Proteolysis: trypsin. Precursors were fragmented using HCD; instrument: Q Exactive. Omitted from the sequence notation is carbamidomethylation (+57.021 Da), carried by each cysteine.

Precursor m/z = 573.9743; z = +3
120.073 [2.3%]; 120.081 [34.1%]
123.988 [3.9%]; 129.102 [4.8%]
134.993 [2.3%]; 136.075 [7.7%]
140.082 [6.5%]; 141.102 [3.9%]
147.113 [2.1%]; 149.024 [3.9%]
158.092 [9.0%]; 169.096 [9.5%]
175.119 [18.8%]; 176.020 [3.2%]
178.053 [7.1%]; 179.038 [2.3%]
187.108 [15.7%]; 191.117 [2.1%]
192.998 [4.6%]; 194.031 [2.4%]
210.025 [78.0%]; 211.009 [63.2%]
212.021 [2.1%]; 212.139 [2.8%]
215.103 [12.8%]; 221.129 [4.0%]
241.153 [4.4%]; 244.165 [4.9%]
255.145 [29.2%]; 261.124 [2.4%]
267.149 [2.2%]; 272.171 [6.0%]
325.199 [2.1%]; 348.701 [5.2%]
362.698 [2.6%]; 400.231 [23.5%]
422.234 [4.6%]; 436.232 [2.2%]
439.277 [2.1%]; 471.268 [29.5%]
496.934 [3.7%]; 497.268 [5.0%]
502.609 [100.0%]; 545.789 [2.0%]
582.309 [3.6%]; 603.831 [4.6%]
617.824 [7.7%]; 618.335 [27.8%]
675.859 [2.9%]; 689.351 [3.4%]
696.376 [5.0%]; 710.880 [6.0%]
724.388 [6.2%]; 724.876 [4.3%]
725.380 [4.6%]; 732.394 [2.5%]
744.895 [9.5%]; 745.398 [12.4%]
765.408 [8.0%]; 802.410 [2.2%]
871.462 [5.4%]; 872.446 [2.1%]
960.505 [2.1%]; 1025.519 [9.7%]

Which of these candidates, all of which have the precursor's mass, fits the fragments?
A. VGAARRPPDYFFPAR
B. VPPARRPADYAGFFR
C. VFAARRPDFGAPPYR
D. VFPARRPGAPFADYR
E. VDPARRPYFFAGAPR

Answer: E
Match counts for b and y ions: 2 for A, 1 for B, 1 for C, 1 for D and 10 for E.

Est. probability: 0.99
Identified fragments: y13(3+) at 502.609 | immonium F at 120.081 | y5 at 471.268 | y2-NH3 at 255.145 | y6 at 618.335 | y4 at 400.231 | y1 at 175.119 | a2 at 187.108 | b2 at 215.103 | y13-NH3(2+) 13C at 745.398 | y9 at 1025.519 | y13-NH3(2+) at 744.895 | y1-NH3 at 158.092 | y7 at 765.408 | immonium Y at 136.075 | y2 at 272.171 | y12-NH3(2+) at 696.376 | b13(2+) 13C at 725.380 | b13(2+) at 724.876 | b12(2+) at 689.351 | y14-NH3(2+) at 802.410 | y3-H2O at 325.199